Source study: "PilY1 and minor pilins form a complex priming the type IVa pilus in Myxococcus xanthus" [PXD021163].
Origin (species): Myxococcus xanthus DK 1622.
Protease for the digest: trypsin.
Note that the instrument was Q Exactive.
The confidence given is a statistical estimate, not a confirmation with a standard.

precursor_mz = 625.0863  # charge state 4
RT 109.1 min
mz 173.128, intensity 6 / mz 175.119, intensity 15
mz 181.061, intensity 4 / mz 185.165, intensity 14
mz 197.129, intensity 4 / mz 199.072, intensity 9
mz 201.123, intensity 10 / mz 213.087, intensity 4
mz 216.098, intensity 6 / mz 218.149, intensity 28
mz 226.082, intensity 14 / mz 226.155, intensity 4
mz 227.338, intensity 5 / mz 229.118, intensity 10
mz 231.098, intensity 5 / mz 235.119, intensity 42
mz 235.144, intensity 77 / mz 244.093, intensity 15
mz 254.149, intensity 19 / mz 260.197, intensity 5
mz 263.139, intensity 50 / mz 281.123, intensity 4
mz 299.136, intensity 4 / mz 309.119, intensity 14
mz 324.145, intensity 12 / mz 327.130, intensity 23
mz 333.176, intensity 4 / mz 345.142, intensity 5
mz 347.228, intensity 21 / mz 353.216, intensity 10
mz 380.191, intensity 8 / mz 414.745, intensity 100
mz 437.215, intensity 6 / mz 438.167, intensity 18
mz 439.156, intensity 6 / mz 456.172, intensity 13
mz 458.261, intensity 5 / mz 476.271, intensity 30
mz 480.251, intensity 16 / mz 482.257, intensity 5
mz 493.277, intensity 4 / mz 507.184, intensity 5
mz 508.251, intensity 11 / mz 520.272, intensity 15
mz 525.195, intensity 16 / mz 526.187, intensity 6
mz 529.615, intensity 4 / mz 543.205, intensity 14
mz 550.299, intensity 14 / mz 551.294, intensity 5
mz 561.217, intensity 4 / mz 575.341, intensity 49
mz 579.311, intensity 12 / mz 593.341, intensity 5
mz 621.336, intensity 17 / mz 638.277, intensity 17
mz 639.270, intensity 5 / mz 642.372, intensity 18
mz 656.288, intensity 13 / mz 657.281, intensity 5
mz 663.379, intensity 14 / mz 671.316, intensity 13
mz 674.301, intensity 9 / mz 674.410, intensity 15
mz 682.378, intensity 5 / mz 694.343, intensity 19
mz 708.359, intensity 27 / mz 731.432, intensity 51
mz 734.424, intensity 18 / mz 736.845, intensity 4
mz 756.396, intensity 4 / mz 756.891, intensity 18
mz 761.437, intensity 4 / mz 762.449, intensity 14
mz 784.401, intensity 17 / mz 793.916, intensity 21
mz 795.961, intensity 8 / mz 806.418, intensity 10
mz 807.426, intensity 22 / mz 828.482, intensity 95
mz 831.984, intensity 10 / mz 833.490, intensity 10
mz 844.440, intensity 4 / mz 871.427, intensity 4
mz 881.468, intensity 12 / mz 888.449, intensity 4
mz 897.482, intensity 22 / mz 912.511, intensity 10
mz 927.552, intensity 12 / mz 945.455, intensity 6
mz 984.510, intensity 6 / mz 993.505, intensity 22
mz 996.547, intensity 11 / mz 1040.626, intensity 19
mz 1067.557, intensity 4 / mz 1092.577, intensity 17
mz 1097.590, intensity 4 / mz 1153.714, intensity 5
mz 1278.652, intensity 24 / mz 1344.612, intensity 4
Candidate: ENTESLYAGLEHIIVPGVVESLK, probability 0.99
Mods: none | Molecular formula: C112H181N27O37 | Monoisotopic mass: 2496.3112 Da | Error: +2.0 ppm | From protein: Isocitrate dehydrogenase, NAD-dependent (MXAN_6337, Q1CYR1) | Protein positions: 120-142 | Protein's organism: Myxococcus xanthus | Measured neutral mass: 2496.316 Da
Peak identities: 216.098 (a2), 226.082 (b2-18), 244.093 (b2), 254.149 (int. VPG), 260.197 (y2), 327.130 (b3-18), 345.142 (b3), 347.228 (y3), 353.216 (int. VPGV), 380.191 (int. LEH), 414.745 (y8^2), 437.215 (int. GLEH), 456.172 (b4-18), 458.261 (y4-18), 476.271 (y4), 493.277 (int. LEHI), 543.205 (b5-18), 561.217 (b5), 575.341 (y5), 656.288 (b6-18), 657.281 (b6-17), 674.301 (b6), 674.410 (y6), 731.432 (y7), 828.482 (y8), 912.511 (y17^2), 927.552 (y9), 1040.626 (y10), 1153.714 (y11), 1344.612 (b12)